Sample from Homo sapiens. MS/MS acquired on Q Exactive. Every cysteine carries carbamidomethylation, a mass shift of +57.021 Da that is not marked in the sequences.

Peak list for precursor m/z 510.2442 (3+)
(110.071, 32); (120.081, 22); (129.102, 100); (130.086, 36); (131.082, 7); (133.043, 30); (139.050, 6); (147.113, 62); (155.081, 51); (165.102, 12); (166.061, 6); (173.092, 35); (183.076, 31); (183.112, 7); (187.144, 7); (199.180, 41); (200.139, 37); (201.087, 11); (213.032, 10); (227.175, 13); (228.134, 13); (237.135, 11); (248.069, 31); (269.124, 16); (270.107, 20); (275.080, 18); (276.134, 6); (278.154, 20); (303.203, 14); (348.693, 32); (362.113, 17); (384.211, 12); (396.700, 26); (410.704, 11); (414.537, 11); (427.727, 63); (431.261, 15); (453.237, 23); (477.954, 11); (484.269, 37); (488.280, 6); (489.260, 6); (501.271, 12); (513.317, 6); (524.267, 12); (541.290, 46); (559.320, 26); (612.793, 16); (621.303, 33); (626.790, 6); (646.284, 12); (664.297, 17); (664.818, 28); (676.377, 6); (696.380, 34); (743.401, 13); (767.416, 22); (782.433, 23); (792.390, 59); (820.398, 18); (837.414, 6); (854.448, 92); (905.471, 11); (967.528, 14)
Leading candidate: EASCNISAHQQGVK
P(correct): 0.99
PTMs: only the fixed ones
Explained intensity: 65%
Cleavages seen: 11 of 13
Residues whose order the peaks leave open: E1-A2, G12-V13
Annotated peaks: y(1) +K = 147.113; y(3) +GV = 303.203; y(4) +Q = 431.261; y(5) +Q = 559.320; y(6) +H = 696.380; y(6)^2 = 348.693; y(7) +A = 767.416; y(7)^2 = 384.211; y(8) +S = 854.448; y(8)^2 = 427.727; y(9) +I = 967.528; y(9)^2 = 484.269; y(10)^2 +N = 541.290; y(11)^2 +C = 621.303; y(11)^3 = 414.537; y(12)^2 +S = 664.818; b(2) +EA = 201.087; y(1)-18 = 129.102; y(1)-17 = 130.086; y(8)-17 = 837.414; y(11)-17^2 = 612.793; b(2)-18 = 183.076; b(3)-18 = 270.107; a(2) = 173.092; int NI-28 = 200.139; int NI = 228.134; int SC = 248.069; int CN = 275.080; int SCN = 362.113; imm. H = 110.071; imm. C(cam) = 133.043